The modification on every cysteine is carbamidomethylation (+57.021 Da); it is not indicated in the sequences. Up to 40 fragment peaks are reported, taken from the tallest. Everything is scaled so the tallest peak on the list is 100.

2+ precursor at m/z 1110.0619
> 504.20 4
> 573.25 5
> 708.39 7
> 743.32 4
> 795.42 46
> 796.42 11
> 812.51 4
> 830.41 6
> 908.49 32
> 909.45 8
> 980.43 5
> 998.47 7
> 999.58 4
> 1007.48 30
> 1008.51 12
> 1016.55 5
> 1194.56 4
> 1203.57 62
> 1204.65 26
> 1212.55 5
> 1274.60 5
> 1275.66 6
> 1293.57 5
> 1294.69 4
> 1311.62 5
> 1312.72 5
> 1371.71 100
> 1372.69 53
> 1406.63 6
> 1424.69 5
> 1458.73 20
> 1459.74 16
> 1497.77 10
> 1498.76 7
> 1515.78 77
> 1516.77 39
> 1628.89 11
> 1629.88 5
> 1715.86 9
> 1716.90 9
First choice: TCELSIGSPAPVVISNFGSQR
Conf.: very high, 99%
Alternative assignments: n/a
Mods: only the fixed ones
Molecular formula: C95H155N27O32S
Calculated monoisotopic mass: 2218.1052 Da
Mass error: +1.8 ppm
Matched intensity: 97%
Bonds covered: 11 of 20
Organism: Drosophila melanogaster
Neutral mass: 2218.109 Da
Order not fixed by the main ion series: T1-L4, P11-V12, N16-R21
Peak labels: 504.20 b4 | 573.25 b5-H2O | 708.39 y6 | 743.32 b7-H2O | 795.42 y7 | 796.42 y7 M+1 | 830.41 b8-H2O | 908.49 y8 | 909.45 y8 M+1 | 998.47 b10-H2O | 999.58 b10-H2O M+1 | 1007.48 y9 | 1008.51 y9 M+1 | 1016.55 b10 | 1194.56 b12-H2O | 1203.57 y11 | 1204.65 y11 M+1 | 1212.55 b12 | 1274.60 y12 | 1293.57 b13-H2O | 1294.69 b13-H2O M+1 | 1311.62 b13 | 1312.72 b13 M+1 | 1371.71 y13 | 1372.69 y13 M+1 | 1406.63 b14-H2O | 1424.69 b14 | 1458.73 y14 | 1459.74 y14 M+1 | 1497.77 y15-H2O | 1515.78 y15 | 1516.77 y15 M+1 | 1628.89 y16 | 1629.88 y16 M+1 | 1715.86 y17 | 1716.90 y17 M+1

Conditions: Sampled organism(s): Drosophila melanogaster. Experimental condition: material: whole larvae; genotype: act-Gal4, Gal80ts > UAS-Ihog-RFP; treatment: RFP-Trap pull-down of Ihog-RFP; time: 18 h transgene expression; extract: RFP-Trap immunoprecipitate. Enzymatic digestion was performed using trypsin. Peptides were fragmented with CID and the spectra were recorded on LTQ Orbitrap Velos. Fragment masses are of low resolution, good to about 0.5 m/z.